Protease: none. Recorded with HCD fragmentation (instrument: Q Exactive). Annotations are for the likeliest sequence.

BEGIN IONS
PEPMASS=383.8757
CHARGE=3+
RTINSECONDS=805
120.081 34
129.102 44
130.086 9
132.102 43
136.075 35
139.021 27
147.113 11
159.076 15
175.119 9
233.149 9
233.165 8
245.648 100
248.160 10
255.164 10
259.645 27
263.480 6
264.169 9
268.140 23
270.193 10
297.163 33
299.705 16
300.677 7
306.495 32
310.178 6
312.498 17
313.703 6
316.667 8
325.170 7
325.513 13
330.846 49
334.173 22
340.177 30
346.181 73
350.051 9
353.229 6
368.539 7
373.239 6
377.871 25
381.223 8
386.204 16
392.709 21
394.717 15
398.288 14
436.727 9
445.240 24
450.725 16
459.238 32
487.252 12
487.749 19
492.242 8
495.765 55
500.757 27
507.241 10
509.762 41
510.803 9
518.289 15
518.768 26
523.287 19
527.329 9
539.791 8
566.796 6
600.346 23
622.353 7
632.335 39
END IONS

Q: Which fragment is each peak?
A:
- y(1), 132.102
- b(8)(2+), 509.762
- b(7)(2+), 459.238
- b(8)-H2O(2+), 500.757
- b(4)(2+), 259.645
- prec-H2O(3+), 377.871
- b(2), 268.140
- b(7)-NH3(2+), 450.725
- b(6)-NH3(2+), 386.204
- b(6)(2+), 394.717
- y(2), 233.149
- b(3), 381.223
- b(5)(2+), 316.667
- a(3), 353.229

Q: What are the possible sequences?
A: [Gln->pyro-Glu]-QRIHNRETL [99%]
Apparently also in the isolation window: RLKEVFQTK (3+, m/z 383.56): y(1) 147.113, y(2) 248.160, b(2) 270.193, b(3) 398.288, y(4) 523.287, b(4) 527.329, y(5) 622.353